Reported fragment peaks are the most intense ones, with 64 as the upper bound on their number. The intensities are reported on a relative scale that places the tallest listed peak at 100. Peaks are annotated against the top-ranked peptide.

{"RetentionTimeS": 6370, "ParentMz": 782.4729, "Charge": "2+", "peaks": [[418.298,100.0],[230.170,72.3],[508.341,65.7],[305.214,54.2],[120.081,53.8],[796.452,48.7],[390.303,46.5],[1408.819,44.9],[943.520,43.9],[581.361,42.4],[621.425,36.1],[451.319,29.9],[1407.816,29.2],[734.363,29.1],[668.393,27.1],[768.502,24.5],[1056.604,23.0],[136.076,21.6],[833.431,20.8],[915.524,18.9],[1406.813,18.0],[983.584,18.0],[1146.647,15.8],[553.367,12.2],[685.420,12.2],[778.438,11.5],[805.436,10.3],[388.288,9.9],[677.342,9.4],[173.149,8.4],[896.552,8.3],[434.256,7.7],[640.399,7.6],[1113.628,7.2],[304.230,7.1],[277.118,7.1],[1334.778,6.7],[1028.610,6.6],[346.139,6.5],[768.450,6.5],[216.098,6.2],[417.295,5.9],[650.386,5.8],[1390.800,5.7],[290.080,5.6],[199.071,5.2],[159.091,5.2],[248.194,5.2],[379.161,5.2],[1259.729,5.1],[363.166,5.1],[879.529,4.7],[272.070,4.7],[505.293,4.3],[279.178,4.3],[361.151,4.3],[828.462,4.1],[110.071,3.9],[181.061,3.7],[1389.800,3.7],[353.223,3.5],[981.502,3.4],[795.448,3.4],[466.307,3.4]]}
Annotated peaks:
451.32  y1
508.34  y2
621.43  y3
896.55  y5
983.58  y6
1146.65  y7
418.30  b1
581.36  b2
668.39  b3
796.45  b4
943.52  b5
1056.60  b6
1113.63  b7
879.53  y5-NH3
650.39  b3-H2O
778.44  b4-H2O
390.30  a1
553.37  a2
640.40  a3
915.52  a5
1028.61  a6
216.10  SQ internal
361.15  YSQ-H2O internal
363.17  SQF internal
379.16  YSQ internal
120.08  F immonium
136.08  Y immonium
305.21  cleaved tag
Suggested sequence: (+304.21)-LYSQFLGK(+304.21), probability 99%
Modifications: a TMTpro tag on the N-terminus and a TMTpro tag on K8
Chemical formula: C62[13C]14H120N12[15N]4O18
Theoretical neutral mass: 1562.9318 Da
Mass error: -0.3 ppm
Matched intensity: 64%
Bond coverage: 7 of 7
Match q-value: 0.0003
From protein: Glutathione S-transferase Mu 2 (GSTM2, P28161)
Protein positions: 137-144

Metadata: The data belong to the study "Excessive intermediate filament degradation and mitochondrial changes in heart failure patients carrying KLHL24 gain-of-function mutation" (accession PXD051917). The sample analysed here came from Homo sapiens. Cleaved with trypsin. Acquisition details: instrument Orbitrap Exploris 480, fragmentation HCD.